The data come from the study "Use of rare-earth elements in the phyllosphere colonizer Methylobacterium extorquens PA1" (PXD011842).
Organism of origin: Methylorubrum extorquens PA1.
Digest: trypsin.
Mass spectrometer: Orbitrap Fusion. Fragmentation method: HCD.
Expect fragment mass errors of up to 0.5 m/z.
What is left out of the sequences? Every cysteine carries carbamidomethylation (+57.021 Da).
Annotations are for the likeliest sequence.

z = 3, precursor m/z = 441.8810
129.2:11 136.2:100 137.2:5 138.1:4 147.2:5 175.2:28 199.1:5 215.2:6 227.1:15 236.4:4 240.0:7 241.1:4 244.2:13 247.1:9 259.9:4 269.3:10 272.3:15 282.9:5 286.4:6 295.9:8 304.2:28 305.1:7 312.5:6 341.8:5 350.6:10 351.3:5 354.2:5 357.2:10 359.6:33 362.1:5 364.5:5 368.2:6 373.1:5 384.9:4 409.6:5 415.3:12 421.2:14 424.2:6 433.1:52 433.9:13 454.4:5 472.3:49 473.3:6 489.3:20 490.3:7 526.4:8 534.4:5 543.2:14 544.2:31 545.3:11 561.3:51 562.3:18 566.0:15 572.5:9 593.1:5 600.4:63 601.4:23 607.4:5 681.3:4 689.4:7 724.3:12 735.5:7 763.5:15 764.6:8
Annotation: Imm-Y = 136.2, b5 = 600.4, y3 = 433.1, y4 = 561.3, b4 = 472.3, y4-NH3 = 544.2, y2 = 304.2, y1 = 175.2, b5+i = 601.4, y4+i = 562.3, b2-NH3 = 227.1, b6 = 763.5, y4-H2O = 543.2, b2 = 244.2, y3-H2O = 415.3, y5 = 724.3, y4-NH3+i = 545.3, b3 = 357.2, b6+i = 764.6, b4+i = 473.3
Call: SRIDQYQEER
Posterior probability: 0.99
Modified residues: none; Monoisotopic mass: 1322.6215 Da; Error: -0.2 ppm; Share of listed intensity explained: 62%; Cleavages seen: 8 of 9; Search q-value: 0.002; Protein: Cyclic nucleotide-binding domain-containing protein (eshA, A0A1P8QJB3); Taxon: Methylorubrum extorquens; Neutral mass: 1322.621 Da; Residues whose order the peaks leave open: S1-R2